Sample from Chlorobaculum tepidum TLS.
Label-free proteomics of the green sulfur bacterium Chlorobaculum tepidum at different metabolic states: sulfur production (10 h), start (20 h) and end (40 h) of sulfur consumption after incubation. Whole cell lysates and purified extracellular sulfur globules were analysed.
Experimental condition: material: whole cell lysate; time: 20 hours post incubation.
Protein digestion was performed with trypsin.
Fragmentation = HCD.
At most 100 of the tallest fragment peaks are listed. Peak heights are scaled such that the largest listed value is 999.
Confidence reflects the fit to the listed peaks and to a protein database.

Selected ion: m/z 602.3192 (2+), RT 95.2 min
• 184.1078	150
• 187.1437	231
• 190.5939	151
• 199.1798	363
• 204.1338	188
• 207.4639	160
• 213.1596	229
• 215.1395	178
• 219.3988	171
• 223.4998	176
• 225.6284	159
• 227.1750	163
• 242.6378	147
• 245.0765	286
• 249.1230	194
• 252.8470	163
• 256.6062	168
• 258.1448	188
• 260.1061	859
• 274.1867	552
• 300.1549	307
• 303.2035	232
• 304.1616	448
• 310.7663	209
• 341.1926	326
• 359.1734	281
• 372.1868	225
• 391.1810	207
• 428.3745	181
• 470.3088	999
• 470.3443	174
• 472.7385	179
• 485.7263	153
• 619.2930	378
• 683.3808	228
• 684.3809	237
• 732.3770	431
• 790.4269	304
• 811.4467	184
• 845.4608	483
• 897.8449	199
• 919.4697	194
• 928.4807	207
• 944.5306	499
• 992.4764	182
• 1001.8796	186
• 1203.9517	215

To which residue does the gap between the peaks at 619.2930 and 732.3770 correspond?
Difference 113.0840, in line with leucine or isoleucine (L/I) (residue mass 113.0841).

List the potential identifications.
MQVIIVEDEK
Confidence in the match: 99%

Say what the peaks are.
391.1810,y3
619.2930,y5
732.3770,y6
845.4608,y7
944.5306,y8
260.1061,b2
359.1734,b3
928.4807,b8
258.1448,y2-H2O

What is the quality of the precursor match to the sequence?
The computed m/z is 602.3181; the error is therefore +1.8 ppm.

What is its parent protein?
Transferase (CT1566, Q8KC60), residues 1 to 10.

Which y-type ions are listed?
y3, y5, y6, y7 and y8.